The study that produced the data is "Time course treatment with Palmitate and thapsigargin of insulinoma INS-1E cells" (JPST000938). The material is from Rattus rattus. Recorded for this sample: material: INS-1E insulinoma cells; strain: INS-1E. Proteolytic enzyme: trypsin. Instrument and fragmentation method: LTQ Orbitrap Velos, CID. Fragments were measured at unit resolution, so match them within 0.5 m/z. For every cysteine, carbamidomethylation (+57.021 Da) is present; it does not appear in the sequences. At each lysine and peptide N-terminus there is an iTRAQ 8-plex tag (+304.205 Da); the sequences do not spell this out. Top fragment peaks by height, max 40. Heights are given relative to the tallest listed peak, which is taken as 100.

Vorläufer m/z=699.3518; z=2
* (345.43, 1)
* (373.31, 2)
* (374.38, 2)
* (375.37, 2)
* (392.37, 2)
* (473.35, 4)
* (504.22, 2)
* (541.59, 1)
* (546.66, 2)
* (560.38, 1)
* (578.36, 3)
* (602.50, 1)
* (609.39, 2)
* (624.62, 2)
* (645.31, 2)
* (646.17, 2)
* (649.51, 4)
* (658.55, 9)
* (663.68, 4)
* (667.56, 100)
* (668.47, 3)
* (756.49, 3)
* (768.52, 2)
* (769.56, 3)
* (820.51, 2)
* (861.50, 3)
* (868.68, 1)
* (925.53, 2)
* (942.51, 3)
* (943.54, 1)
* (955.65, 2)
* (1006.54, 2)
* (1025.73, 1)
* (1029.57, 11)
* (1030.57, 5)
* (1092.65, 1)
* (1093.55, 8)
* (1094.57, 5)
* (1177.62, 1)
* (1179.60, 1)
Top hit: SGEAM[+15.9949]EQGLR [probable]
Mods: oxidation on M5 | Precursor error: -2.3 ppm | Cleavages seen: 4 of 9 | Protein match: Uracil phosphoribosyltransferase homolog (Uprt, A0A8I6G3Q5) | Residues: 187-196 | Measured neutral mass: 1396.689 Da | Stretches of unproven order: G2-E3, M5-E6, Q7-R10
What each peak is:
473.35 y4
578.36 b3
649.51 b4
768.52 a5
925.53 b6
1006.54 y9
1093.55 b8-NH3
1094.57 b8-NH3 13C